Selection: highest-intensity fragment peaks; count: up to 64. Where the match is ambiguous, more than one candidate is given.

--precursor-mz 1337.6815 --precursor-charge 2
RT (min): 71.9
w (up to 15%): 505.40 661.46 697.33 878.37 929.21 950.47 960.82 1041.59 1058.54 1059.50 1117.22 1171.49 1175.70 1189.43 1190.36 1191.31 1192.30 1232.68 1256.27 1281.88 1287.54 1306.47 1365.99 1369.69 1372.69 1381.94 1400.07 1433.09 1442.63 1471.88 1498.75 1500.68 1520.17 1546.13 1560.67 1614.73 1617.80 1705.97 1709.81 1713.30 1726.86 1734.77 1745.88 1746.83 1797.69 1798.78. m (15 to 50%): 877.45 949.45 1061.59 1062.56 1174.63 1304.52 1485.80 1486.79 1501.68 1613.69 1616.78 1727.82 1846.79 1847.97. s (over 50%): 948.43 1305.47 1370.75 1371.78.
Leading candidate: IPFYGSYTEMDPVIIASEGVEK[+229.1629] (high, 99%)
Chemical formula: C120[13C]4H189N24[15N]O38S
Intensity explained: 66%
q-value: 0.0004
Protein match: Signal recognition particle subunit SRP54 (SRP54, P61011)
Measured neutral mass: 2673.348 Da
Residues the ladder does not order: I1-P2, F3-Y7, P12-V13, S17-E18, G19-V20, E21-K22
Annotation: 1370.75 y11, 1371.78 y11+i, 948.43 y7, 1304.52 b11, 1061.59 y8, 1485.80 y12, 1486.79 y12+i, 1174.63 y9, 877.45 y6, 949.45 y7+i, 1613.69 b14, 1616.78 y13, 1062.56 y8+i, 1846.79 y15, 1727.82 y14-H2O, 661.46 y4, 1614.73 b14+i, 1175.70 y9+i, 1745.88 y14, 505.40 y2, 1058.54 b9, 1726.86 b15, 1746.83 y14+i, 1617.80 y13+i, 1500.68 b13, 878.37 y6+i, 1232.68 y20²⁺, 1709.81 b15-NH3, 1171.49 b10-H2O, 1189.43 b10

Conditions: The specimen is from Homo sapiens. Conditions of this sample: strain: HEK293T; material: cells; extract: streptavidin pull-down of biotinylated proteins; mixed conditions: BioID2 alone, BioID2-polyGP, -polyGA, -polyPA, -polyGR, -polyPR, pools. The peptides come from proteins digested with trypsin. Data were collected with CID fragmentation on Orbitrap Fusion Lumos. Fragment masses are of low resolution, good to about 0.5 m/z.